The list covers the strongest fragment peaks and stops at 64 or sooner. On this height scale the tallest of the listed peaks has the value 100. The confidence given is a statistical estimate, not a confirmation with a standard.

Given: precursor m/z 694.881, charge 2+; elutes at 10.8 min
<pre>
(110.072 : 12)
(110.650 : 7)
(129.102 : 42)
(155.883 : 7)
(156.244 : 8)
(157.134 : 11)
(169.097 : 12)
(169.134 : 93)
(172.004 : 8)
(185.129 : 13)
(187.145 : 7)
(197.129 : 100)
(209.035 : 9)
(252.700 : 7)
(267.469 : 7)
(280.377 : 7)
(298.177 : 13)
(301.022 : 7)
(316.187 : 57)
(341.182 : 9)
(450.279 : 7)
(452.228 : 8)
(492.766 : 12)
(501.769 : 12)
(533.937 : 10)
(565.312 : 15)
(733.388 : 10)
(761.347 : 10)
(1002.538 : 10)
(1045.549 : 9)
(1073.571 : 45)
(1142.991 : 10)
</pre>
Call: IKHADPAPTAAPVT
Confidence: 0.90
Next best: none
Modifications: none
Explained intensity: 34%
Backbone bonds with an ion: 5 of 13
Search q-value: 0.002
Protein match: Lipoprotein (NITMOv2_1474, A0A0K2GAC5)
Position in protein: 221-234
Organism: Nitrospira moscoviensis
Measured neutral mass: 1387.747 Da
Labelled peaks:
Imm-H 110.07
y(3)-H2O 298.18
y(3) 316.19
internal-APTA 341.18
b(4) 450.28
b(10)-H2O++ 492.77
b(10)++ 501.77
b(5) 565.31
b(7) 733.39
b(10) 1002.54
b(11) 1073.57

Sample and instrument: Taxonomy: Nitrospira moscoviensis. Sample conditions: strain: M-1; genome: NZ_CP011801.1; material: cells; medium: NOB mineral salts medium with nitrite; setting: membrane bioreactor, steady state; extract: membrane protein fraction (DDM solubilised). Cleavage enzyme: trypsin. The data come from Q Exactive.